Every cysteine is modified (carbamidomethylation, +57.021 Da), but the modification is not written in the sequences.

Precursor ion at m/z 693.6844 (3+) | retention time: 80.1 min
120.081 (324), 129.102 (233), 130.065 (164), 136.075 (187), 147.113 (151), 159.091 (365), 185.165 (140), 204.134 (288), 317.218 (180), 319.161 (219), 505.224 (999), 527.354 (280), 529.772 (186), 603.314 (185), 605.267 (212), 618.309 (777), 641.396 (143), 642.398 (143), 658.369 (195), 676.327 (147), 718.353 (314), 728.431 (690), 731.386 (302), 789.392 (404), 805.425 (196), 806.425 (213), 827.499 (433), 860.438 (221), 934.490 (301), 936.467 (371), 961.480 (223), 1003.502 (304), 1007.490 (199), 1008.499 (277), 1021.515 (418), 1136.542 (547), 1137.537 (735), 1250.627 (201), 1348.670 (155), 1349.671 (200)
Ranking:
#1 LFLHFFESPTEILGEDGK (confidence 99%)
Modifications: none | Chemical formula: C98H143N21O29 | Theoretical neutral mass: 2078.0361 Da | Precursor error: -2.3 ppm | Explained intensity: 45% | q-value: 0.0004 | Measured neutral mass: 2078.031 Da
Interpreted peaks: F immonium at 120.08 | y1-H2O at 129.10 | y1 at 147.11 | y2 at 204.13 | y3 at 319.16 | y5 at 505.22 | y10++ at 529.77 | y6 at 618.31 | b5 at 658.37 | y7 at 731.39 | y8 at 860.44 | b7 at 934.49 | y9 at 961.48 | b8-H2O at 1003.50 | b8 at 1021.52 | b11 at 1348.67 | b11 iso1 at 1349.67

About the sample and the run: The digesting enzyme was trypsin. MS2 spectra: HCD, acquired on Q Exactive.